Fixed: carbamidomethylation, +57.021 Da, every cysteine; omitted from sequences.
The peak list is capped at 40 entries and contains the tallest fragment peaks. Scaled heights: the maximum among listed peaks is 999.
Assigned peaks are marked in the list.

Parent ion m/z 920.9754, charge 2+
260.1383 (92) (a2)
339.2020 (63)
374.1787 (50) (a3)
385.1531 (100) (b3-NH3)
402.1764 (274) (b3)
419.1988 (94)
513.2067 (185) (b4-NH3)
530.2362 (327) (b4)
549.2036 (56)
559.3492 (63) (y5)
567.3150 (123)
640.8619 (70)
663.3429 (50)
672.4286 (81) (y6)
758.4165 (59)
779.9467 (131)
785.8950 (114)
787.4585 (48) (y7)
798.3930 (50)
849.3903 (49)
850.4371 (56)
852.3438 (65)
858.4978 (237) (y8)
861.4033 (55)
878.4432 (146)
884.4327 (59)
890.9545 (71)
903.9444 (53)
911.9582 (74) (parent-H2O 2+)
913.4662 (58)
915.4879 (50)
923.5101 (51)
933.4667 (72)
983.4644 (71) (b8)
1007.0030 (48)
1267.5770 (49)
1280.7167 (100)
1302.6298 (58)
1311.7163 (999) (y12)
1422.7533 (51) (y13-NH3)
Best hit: (+26)-NFNQPENLADLEALVK
P(correct): 35%
Next best: other (65%)
Measured neutral mass: 1839.936 Da

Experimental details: The sample analysed here came from Arabidopsis thaliana. Recorded for this sample: extract: IgG bead affinity purification, in-gel tryptic digest. Proteins were digested with trypsin. Acquisition was done on maXis.